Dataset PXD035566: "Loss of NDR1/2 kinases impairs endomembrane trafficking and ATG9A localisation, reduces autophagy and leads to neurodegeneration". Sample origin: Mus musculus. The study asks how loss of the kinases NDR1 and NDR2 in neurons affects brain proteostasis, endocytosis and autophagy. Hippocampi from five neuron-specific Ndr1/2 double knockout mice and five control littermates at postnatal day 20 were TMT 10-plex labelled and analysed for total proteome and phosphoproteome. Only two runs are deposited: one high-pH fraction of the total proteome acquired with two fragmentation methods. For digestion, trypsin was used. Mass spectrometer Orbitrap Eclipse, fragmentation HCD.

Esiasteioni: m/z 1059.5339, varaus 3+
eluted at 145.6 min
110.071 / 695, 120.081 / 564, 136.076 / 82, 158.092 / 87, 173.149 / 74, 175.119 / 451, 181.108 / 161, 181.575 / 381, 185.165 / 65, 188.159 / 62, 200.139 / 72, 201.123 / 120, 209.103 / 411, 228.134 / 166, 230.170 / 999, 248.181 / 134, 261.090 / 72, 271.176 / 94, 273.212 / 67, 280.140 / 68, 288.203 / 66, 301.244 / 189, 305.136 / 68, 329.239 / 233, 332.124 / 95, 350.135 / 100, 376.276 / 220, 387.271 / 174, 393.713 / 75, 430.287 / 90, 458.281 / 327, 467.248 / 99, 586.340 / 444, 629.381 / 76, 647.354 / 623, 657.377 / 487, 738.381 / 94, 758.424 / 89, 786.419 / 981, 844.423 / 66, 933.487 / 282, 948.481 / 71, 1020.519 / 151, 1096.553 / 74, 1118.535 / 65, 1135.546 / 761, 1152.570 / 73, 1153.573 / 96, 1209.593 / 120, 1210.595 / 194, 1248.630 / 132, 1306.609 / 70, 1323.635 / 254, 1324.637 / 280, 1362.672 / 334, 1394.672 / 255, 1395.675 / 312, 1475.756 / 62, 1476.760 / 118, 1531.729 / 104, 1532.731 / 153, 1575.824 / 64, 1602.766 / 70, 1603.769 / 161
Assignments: 110.071 -> imm H, 120.081 -> imm F, 158.092 -> y1-17, 175.119 -> y1, 181.108 -> internal AH-28, 200.139 -> internal LN-28, 209.103 -> internal AH, 228.134 -> internal LN, 230.170 -> tag ion, 261.090 -> internal ME, 271.176 -> y2-17, 280.140 -> internal AHA, 288.203 -> y2, 301.244 -> a1, 329.239 -> b1, 332.124 -> internal FSD-18, 350.135 -> internal FSD, 387.271 -> y3, 430.287 -> a2, 458.281 -> b2, 586.340 -> b3, 629.381 -> a4, 647.354 -> y5, 657.377 -> b4, 758.424 -> a5, 786.419 -> b5, 844.423 -> y7-17, 933.487 -> b6, 948.481 -> y8, 1020.519 -> b7, 1135.546 -> b8, 1152.570 -> y10, 1153.573 -> y10+i, 1209.593 -> y11, 1248.630 -> b9, 1306.609 -> y12-17, 1323.635 -> y12, 1324.637 -> y12+i, 1362.672 -> b10, 1394.672 -> y13, 1395.675 -> b24(2+), 1475.756 -> b11, 1531.729 -> y14, 1532.731 -> y14+i, 1602.766 -> y15
Best candidate: [+229.1629]-VEQAEFSDLNLVAHANGGFSVDMEVLR
Probability correct: 0.99
PTMs: a TMT 6/10/11-plex tag on the N-terminus; Elemental formula: C136[13C]4H219N36[15N]O45S; Monoisotopic mass: 3175.5811 Da; Bonds covered: 22 of 26; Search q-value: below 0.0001; Source protein: Synapsin-1 (Syn1, O88935)